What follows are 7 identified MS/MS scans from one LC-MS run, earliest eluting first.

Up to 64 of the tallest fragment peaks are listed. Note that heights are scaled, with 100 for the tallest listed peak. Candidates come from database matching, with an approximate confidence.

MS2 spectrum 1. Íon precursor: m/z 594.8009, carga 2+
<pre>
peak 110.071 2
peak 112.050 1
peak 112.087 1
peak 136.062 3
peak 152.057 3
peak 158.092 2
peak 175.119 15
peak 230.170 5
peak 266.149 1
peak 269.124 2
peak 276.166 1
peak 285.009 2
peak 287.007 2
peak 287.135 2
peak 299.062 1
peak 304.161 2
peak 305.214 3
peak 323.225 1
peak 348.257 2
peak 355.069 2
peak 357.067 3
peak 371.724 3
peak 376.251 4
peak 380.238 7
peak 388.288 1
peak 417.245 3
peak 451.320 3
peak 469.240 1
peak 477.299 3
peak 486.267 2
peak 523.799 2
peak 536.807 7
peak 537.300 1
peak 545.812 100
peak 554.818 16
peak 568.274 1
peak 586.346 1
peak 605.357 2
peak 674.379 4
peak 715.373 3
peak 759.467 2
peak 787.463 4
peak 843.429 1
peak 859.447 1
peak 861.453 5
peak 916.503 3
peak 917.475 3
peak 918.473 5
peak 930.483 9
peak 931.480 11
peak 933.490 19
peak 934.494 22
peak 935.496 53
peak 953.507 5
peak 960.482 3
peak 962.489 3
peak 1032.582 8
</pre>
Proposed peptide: [TMTpro]-ATQS[Phospho]IER
How sure: very high
Bonds covered: 6 of 6 | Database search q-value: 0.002 | Protein match: Vesicle transport through interaction with t-SNAREs homolog 1B (Vti1b, O88384)
Labelled peaks: 112.087: imm. R-17; 158.092: y1-17; 175.119: y1; 287.135: y2-17; 304.161: y2; 305.214: cleaved tag; 348.257: a1; 376.251: b1; 417.245: y3; 477.299: b2; 486.267: y4-98; 545.812: precursor-98^2; 605.357: b3; 674.379: b4-98; 715.373: y6-98; 787.463: b5-98; 916.503: b6-98

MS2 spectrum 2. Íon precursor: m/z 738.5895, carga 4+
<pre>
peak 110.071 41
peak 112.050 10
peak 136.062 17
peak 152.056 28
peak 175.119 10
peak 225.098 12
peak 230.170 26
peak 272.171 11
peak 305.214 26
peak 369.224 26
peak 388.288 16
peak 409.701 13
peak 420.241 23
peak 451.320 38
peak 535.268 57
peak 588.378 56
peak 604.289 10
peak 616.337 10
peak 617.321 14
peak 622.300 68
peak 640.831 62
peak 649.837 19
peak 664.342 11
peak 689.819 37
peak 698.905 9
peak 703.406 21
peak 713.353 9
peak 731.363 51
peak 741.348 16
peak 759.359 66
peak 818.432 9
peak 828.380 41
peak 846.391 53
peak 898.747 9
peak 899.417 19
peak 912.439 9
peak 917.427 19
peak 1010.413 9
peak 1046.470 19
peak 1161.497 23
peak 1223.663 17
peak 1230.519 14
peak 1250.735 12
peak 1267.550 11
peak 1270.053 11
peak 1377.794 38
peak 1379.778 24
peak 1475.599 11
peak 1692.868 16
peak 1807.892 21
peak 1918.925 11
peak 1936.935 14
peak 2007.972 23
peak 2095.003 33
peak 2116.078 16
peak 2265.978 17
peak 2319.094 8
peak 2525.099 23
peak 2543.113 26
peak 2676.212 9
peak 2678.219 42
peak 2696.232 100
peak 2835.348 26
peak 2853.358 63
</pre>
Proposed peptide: [TMTpro]-DDSHSAEDS[Phospho]EDEK[TMTpro]DDHK[TMTpro]
How sure: very high
Bonds covered: 14 of 16 | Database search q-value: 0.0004 | Protein match: Nuclear ubiquitous casein and cyclin-dependent kinase substrate 1 (Nucks1, Q80XU3)
Labelled peaks: 110.071: imm. H; 225.098: int. SH; 305.214: cleaved tag; 420.241: b1; 451.320: y1; 535.268: b2; 588.378: y2; 604.289: b3-18; 622.300: b3; 703.406: y3; 731.363: a4; 741.348: b4-18; 759.359: b4; 818.432: y4; 828.380: b5-18; 846.391: b5; 899.417: b6-18; 917.427: b6; 1046.470: b7; 1161.497: b8; 1230.519: b9-98; 1250.735: y5; 1379.778: y6; 1692.868: y9-98; 1807.892: y10-98; 1936.935: y11-98; 2007.972: y12-98; 2095.003: y13-98; 2265.978: b15-98; 2319.094: y15-98

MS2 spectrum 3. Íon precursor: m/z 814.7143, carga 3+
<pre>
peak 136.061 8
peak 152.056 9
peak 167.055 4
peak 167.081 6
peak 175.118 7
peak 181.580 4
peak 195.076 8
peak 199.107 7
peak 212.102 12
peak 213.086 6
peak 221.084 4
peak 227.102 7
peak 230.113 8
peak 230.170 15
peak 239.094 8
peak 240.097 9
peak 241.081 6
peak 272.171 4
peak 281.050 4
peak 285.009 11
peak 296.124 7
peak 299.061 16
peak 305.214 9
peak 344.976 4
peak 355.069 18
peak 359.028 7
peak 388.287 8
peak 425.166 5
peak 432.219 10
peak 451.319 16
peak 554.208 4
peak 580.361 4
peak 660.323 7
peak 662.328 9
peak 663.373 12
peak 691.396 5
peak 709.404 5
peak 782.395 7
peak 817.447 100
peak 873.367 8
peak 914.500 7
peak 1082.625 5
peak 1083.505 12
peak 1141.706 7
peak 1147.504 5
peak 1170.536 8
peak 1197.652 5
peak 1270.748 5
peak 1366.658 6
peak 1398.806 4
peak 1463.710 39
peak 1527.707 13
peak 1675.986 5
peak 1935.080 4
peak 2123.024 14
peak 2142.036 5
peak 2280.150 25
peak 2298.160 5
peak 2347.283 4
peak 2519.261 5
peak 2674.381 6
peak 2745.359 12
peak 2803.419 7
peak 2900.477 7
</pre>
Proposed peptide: [TMTpro]-SRDAT[Phospho]PPVSPINM[Oxidation]EDQER
How sure: high
Not ruled out: [TMTpro]-SRDATPPVS[Phospho]PINM[Oxidation]EDQER [very low]
The site of the modification is ambiguous.
Bonds covered: 5 of 17 | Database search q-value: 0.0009 | Protein match: Transcription factor JunB (Junb, P09450)
Labelled peaks (top candidate): 175.118: y1; 305.214: cleaved tag; 432.219: y3; 663.373: b3; 817.447: b5-98; 873.367: y7-64; 914.500: b6-98; 1083.505: y9-64; 1147.504: y9; 1170.536: y10-64; 1197.652: b9-98; 1366.658: y12-64; 1463.710: y13-64; 1527.707: y13

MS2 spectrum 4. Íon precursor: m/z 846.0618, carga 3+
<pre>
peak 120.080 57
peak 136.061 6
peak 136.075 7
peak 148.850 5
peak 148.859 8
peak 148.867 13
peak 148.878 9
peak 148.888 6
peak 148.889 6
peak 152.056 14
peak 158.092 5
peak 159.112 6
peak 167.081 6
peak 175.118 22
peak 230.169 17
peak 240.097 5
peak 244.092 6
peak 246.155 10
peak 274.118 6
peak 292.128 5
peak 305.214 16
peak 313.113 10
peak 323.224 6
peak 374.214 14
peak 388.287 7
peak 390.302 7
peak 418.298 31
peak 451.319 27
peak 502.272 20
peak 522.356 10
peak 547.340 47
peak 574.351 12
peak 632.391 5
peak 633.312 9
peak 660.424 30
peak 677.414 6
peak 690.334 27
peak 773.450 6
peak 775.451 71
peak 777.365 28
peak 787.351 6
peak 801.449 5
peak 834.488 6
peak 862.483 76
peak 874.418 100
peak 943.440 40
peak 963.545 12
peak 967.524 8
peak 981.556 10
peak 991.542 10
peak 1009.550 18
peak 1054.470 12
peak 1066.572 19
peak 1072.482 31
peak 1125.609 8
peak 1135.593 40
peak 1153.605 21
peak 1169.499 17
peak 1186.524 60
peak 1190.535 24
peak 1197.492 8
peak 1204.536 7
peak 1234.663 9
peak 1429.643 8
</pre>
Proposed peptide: [TMTpro]-LELDSFGSVNES[Phospho]PSGMQQAR
How sure: very high
Bonds covered: 16 of 19 | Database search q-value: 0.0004 | Protein match: Telomere-associated protein RIF1 (Rif1, Q6PR54)
Labelled peaks: 120.080: imm. F; 158.092: y1-17; 175.118: y1; 244.092: int. NE; 246.155: y2; 274.118: int. SFG-18; 292.128: int. SFG; 305.214: cleaved tag; 374.214: y3; 390.302: a1; 418.298: b1; 502.272: y4; 547.340: b2; 633.312: y5; 660.424: b3; 690.334: y6; 775.451: b4; 777.365: y7; 834.488: a5; 862.483: b5; 874.418: y8; 943.440: y9-98; 981.556: a6; 991.542: b6-18; 1009.550: b6; 1066.572: b7; 1072.482: y10-98; 1125.609: a8; 1135.593: b8-18; 1153.605: b8; 1186.524: y11-98; 1234.663: b9-18; 1429.643: y14-98

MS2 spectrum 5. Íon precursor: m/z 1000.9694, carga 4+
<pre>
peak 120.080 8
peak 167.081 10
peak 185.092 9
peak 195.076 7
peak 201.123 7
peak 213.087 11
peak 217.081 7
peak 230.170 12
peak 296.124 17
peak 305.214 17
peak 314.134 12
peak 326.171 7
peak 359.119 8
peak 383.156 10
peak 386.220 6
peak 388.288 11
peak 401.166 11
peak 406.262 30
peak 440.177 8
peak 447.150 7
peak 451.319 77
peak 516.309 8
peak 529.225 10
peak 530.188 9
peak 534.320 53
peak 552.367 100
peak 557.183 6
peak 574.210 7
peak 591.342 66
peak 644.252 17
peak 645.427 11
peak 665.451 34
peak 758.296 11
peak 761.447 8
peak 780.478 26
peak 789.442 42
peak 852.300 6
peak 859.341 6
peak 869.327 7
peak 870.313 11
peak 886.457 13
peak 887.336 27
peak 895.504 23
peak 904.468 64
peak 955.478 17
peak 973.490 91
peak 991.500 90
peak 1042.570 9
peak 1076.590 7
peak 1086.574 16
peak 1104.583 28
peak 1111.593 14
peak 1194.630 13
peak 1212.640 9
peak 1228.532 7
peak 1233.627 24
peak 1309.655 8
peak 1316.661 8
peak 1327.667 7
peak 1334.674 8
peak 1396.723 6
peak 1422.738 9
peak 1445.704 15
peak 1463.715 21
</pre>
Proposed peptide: [TMTpro]-TQGPTDSLETEPSESQDNEILDTS[Phospho]FDDLTK[TMTpro]
How sure: high
Bonds covered: 16 of 29 | Protein match: Ribonuclease P protein subunit p38 (Rpp38, Q80UU2)
Labelled peaks: 120.080: imm. F; 167.081: int. PS-18; 185.092: int. PS; 201.123: int. SL; 217.081: int. TD; 296.124: int. PTD-18; 305.214: cleaved tag; 314.134: int. PTD; 359.119: int. DNE; 401.166: int. PTDS; 406.262: b1; 451.319: y1; 516.309: b2-18; 529.225: int. PSESQ; 534.320: b2; 552.367: y2; 591.342: b3; 644.252: int. PSESQD; 665.451: y3; 761.447: a5; 780.478: y4; 789.442: b5; 886.457: b6-18; 895.504: y5; 904.468: b6; 973.490: b7-18; 991.500: b7; 1042.570: y6; 1076.590: a8; 1086.574: b8-18; 1104.583: b8; 1111.593: y7-98; 1212.640: y8-98; 1233.627: b9; 1316.661: b10-18; 1327.667: y9-98; 1334.674: b10; 1445.704: b11-18; 1463.715: b11

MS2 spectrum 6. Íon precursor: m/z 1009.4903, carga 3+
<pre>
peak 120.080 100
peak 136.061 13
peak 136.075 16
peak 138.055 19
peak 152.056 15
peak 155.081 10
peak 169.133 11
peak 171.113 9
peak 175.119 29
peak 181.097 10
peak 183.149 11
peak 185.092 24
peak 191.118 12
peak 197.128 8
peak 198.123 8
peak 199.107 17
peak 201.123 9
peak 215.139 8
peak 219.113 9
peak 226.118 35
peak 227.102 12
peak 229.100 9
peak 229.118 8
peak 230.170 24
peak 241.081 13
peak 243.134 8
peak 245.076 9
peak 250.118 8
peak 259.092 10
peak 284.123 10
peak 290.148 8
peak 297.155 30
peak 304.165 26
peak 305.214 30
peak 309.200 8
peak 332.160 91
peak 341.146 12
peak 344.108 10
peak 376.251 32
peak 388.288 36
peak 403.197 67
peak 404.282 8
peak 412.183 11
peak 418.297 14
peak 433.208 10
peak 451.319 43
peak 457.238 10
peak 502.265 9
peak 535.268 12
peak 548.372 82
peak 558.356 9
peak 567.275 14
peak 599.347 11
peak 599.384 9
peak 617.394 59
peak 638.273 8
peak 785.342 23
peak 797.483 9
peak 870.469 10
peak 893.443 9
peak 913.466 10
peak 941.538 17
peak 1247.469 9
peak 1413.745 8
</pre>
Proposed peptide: [Acetyl]-AAFAVDPQAPTLGSEPMMLGSPTS[Phospho]PK[TMTpro]
How sure: high
Bonds covered: 7 of 25 | Protein match: Nucleoporin NUP35 (Nup35, Q8R4R6)
Labelled peaks: 120.080: imm. F; 171.113: int. AV; 181.097: int. PT-18; 185.092: b2; 191.118: int. AF-28; 197.128: int. TL-18; 198.123: int. PQ-28; 199.107: int. PT; 215.139: int. TL; 219.113: int. AF; 226.118: int. PQ; 227.102: int. EP; 229.100: int. PM; 290.148: int. AFA; 297.155: int. PQA; 304.165: a3; 305.214: cleaved tag; 309.200: y3-98^2; 332.160: b3; 341.146: int. DPQ; 403.197: b4; 412.183: int. DPQA; 433.208: int. FAVD; 451.319: y1; 457.238: y5^2; 502.265: b5; 548.372: y2; 617.394: y3-98; 913.466: y5

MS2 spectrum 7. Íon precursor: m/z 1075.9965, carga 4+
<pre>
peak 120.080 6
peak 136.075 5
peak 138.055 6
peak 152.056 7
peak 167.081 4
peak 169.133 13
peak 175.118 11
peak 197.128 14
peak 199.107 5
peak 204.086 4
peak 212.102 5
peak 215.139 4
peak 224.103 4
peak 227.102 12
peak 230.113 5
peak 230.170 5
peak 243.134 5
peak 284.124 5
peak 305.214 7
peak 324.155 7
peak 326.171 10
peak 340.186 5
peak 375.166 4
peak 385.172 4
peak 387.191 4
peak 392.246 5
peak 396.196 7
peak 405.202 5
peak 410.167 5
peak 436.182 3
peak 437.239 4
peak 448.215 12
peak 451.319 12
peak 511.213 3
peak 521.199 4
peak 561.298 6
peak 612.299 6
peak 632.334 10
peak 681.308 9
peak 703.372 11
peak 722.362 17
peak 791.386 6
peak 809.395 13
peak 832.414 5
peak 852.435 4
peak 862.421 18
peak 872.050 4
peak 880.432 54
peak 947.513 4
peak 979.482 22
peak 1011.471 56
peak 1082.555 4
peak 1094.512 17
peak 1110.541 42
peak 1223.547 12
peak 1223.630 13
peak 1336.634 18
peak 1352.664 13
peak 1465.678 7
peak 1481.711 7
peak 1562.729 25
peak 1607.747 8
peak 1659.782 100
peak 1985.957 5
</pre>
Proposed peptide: [TMTpro]-SNTDSAMVLEEGS[Phospho]PGETQVPVEPPELEDFEAALGTDR
How sure: high
Not ruled out: [TMTpro]-SNTDSAMVLEEGSPGET[Phospho]QVPVEPPELEDFEAALGTDR [very low]
The site of the modification is ambiguous.
Bonds covered: 22 of 36 | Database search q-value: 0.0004
Labelled peaks (top candidate): 120.080: imm. F; 169.133: int. VP-28; 175.118: y1; 197.128: int. VP; 199.107: int. EP-28; 212.102: int. TQ-18; 215.139: int. LE-28; 227.102: int. EP; 230.113: int. TQ; 243.134: int. LE; 284.124: int. PGE; 305.214: cleaved tag; 324.155: int. EPP; 326.171: int. PVE; 340.186: int. PEL; 385.172: int. PGET; 392.246: b1; 437.239: int. PPEL; 448.215: y4; 561.298: y5; 612.299: int. PGETQV; 632.334: y6; 681.308: int. PPELED; 703.372: y7; 722.362: b4; 791.386: b5-18; 809.395: b5; 832.414: y8; 852.435: a6; 862.421: b6-18; 880.432: b6; 979.482: y9; 1011.471: b7; 1094.512: y10; 1110.541: b8; 1223.547: y11; 1223.630: b9; 1336.634: y12; 1352.664: b10; 1465.678: y13; 1481.711: b11; 1562.729: y14; 1607.747: b13-98; 1659.782: y15

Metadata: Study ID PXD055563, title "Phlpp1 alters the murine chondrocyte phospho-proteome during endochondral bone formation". Organism(s): Mus musculus. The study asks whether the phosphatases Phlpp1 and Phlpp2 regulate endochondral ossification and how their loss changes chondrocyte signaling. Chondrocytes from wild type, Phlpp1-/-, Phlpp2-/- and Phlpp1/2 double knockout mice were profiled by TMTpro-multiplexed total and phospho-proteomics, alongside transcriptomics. Experimental condition: material: chondrocytes; extract: phosphopeptide enriched (Fe-NTA); fraction: 07. Peptides were produced with trypsin as the protease. The peptides were measured on Orbitrap Fusion Lumos.